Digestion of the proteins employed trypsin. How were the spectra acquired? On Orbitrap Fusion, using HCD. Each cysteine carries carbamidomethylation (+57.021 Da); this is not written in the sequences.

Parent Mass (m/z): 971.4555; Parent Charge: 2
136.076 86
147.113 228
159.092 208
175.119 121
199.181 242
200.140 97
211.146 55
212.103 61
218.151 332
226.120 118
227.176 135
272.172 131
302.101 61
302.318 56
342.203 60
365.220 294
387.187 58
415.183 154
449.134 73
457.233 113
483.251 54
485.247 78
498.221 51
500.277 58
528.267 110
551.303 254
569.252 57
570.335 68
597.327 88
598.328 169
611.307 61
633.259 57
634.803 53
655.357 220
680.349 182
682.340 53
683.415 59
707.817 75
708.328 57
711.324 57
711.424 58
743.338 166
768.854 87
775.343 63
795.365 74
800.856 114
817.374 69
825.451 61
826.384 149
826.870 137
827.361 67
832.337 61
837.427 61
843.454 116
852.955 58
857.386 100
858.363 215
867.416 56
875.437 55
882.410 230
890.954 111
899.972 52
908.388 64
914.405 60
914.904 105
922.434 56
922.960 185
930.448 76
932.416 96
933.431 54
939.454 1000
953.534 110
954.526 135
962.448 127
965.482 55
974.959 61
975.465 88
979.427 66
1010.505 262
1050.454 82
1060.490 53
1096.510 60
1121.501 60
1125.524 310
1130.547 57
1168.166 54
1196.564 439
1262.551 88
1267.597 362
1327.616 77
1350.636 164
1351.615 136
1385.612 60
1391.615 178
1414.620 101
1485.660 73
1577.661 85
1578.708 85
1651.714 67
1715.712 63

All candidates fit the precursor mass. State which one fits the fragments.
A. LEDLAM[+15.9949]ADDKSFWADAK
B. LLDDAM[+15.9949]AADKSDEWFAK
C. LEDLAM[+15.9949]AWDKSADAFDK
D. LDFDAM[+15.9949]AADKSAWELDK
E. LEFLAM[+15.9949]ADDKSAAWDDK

Answer: B (LLDDAM[+15.9949]AADKSDEWFAK).

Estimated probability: 0.99
Fragment matches: 147.113 y1 | 218.151 y2 | 365.220 y3 | 551.303 y4 | 680.349 y5 | 795.365 y6 | 882.410 y7 | 1010.505 y8 | 1125.524 y9 | 1196.564 y10 | 1267.597 y11 | 1414.620 y12 | 707.817 y12++ | 1485.660 y13 | 743.338 y13++ | 800.856 y14++ | 1715.712 y15 | 858.363 y15++ | 914.904 y16++ | 227.176 b2 | 342.203 b3 | 457.233 b4 | 528.267 b5 | 817.374 b8 | 932.416 b9 | 1060.490 b10 | 1262.551 b12 | 1391.615 b13 | 1577.661 b14 | 200.140 y2-H2O | 1350.636 y12-CH4SO | 768.854 y14-CH4SO++ | 611.307 b6-CH4SO | 682.340 b7-CH4SO | 914.405 b9-H2O | 199.181 a2 | 500.277 a5 | 939.454 parent-CH4SO++ | 962.448 parent-H2O++ | 302.101 internal DDA | 415.183 internal LDDA | 449.134 internal DDAM[+15.9949] | 159.092 imm. W